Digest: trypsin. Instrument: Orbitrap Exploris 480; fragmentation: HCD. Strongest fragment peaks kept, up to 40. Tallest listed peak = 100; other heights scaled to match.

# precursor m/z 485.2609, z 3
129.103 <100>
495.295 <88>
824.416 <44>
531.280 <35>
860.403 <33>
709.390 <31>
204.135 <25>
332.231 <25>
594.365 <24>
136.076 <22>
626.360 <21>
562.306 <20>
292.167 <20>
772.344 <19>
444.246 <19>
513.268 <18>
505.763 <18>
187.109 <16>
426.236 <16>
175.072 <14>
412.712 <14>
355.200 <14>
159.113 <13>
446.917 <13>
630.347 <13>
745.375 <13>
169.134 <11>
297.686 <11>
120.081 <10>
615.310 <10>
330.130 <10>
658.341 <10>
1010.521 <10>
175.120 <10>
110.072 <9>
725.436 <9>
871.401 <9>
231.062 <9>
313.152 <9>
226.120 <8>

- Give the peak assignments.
  204.135 y2 +GK, 332.231 y3 +K, 495.295 y4 +Y, 594.365 y5 +V, 297.686 y5++, 709.390 y6 +D, 355.200 y6++, 824.416 y7 +D, 412.712 y7++, 1010.521 y9 +SV, 505.763 y9++, 562.306 y10++ +L, 626.360 y11++ +K, 446.917 y12+++ +S, 444.246 b4, 531.280 b5 +S, 630.347 b6 +V, 745.375 b7 +D, 860.403 b8 +D, 129.103 y1-H2O, 187.109 y2-NH3, 313.152 b3-H2O, 426.236 b4-H2O, 513.268 b5-H2O, 175.072 a2, 231.062 int. DD, 292.167 int. YK, 330.130 int. VDD, 136.076 immonium Y

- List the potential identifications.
  1) DSKLSVDDVYKGK, secure